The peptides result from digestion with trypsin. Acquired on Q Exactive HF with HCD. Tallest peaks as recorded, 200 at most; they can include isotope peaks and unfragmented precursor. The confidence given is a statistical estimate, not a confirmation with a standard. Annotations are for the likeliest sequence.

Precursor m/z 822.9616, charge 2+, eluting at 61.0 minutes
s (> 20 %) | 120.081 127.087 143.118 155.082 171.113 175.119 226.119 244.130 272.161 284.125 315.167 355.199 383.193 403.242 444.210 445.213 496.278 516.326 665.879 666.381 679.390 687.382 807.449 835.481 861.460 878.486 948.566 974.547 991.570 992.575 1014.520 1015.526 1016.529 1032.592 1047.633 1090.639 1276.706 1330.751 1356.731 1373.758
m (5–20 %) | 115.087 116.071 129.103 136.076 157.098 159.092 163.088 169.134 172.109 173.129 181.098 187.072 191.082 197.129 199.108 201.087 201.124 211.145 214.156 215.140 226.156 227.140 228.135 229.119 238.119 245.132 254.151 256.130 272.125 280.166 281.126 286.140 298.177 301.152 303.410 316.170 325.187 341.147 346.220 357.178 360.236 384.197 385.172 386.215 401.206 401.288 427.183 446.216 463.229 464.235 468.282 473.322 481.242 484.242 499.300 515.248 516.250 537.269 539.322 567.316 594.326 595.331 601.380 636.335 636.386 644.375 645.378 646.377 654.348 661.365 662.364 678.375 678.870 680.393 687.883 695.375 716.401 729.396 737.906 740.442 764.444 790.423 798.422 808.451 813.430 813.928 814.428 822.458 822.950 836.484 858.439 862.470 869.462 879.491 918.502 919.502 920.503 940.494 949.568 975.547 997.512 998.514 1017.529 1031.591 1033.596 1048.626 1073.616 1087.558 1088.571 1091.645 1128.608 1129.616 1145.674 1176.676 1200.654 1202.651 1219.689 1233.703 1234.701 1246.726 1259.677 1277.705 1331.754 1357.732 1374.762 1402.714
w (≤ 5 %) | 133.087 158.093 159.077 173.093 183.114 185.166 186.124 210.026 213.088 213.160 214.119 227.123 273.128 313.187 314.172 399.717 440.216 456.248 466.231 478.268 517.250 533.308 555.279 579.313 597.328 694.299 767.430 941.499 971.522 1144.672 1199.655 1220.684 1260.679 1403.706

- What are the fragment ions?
  y(1) +R 175.119, y(2) +K(+43.01) 346.220, y(3) +G 403.242, y(4) +L 516.326, y(5) +Y 679.390, y(6) +Q 807.449, y(7) +A 878.486, y(8) +L 991.570, y(9) +V 1090.639, y(10) +E 1219.689, y(11) +G 1276.706, y(12) +P 1373.758, y(12)++ 687.382, y(13)++ +T 737.906, b(2) +GI 171.113, b(3) +T 272.161, b(6) +PGE 555.279, b(7) +V 654.348, b(8) +L 767.430, y(1)-NH3 158.093, y(3)-NH3 386.215, y(4)-NH3 499.300, y(6)-NH3 790.423, y(7)-NH3 861.460, y(8)-NH3 974.547, y(9)-NH3 1073.616, y(10)-NH3 1202.651, y(11)-NH3 1259.677, y(12)-NH3 1356.731, y(12)-H2O++ 678.375, y(12)-NH3++ 678.870, y(13)-NH3++ 729.396, b(3)-H2O 254.151, b(6)-H2O 537.269, b(7)-H2O 636.335, a(2) 143.118, internal TPG-H2O 238.119, internal TPG 256.130, internal PGE 284.125, internal GEV 286.140, internal LAQ 313.187, internal PGEV 383.193, internal TPGE 385.172, internal PGEVL 496.278, internal PGEVLA 567.316, Y immonium 136.076, internal PGEV isotope 384.197, y(5) isotope 680.393, y(12)++ isotope 687.883, y(6) isotope 808.451, y(7)-NH3 isotope 862.470, y(7) isotope 879.491, y(8)-NH3 isotope 975.547, y(8) isotope 992.575, y(9) isotope 1091.645, y(10) isotope 1220.684, y(11)-NH3 isotope 1260.679, y(11) isotope 1277.705, y(12)-NH3 isotope 1357.732, y(12) isotope 1374.762

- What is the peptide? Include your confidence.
  GITPGEVLAQYLGK(+43.01)R
Match confidence: 90%

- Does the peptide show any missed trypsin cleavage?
  None.

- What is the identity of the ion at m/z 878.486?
  It is y(7) at m/z 878.486: the last 7 residues (AQYLGKR), charge 1+.

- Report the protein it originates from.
  Putative Pyruvate dehydrogenase E1 component, subunit alpha (NITINOP_0949, A0A0S4KU64), residues 82 to 96.